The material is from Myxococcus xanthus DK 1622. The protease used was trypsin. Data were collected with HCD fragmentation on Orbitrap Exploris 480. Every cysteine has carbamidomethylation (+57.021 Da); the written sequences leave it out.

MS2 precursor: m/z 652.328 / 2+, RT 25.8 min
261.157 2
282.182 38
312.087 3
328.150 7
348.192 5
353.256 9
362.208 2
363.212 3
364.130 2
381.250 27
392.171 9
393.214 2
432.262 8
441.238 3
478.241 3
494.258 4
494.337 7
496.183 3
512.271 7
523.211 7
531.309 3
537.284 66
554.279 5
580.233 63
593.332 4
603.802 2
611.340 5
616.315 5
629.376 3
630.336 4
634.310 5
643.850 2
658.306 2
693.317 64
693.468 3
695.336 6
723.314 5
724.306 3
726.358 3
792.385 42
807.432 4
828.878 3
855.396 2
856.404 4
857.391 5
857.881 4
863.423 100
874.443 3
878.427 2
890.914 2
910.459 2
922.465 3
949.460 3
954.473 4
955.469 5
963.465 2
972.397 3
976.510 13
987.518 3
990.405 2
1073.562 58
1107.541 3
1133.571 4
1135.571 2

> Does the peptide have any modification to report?
No.

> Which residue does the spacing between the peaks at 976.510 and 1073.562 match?
Taking the difference yields 97.052, in agreement with proline (P), residue mass 97.053.

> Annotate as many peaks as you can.
ion	m/z
y3	392.171
y4	523.211
y5	580.233
y6	693.317
y7	792.385
y8	863.423
y9	976.510
y10	1073.562
y10^2+	537.284
b3	328.150
b4	441.238
b5	512.271
b6	611.340
b5-H2O	494.258
b6-H2O	593.332
internal-PIA	282.182
internal-PIAV	381.250
internal-PIAVI	494.337

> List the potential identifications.
TEPIAVIGMGCR, 99%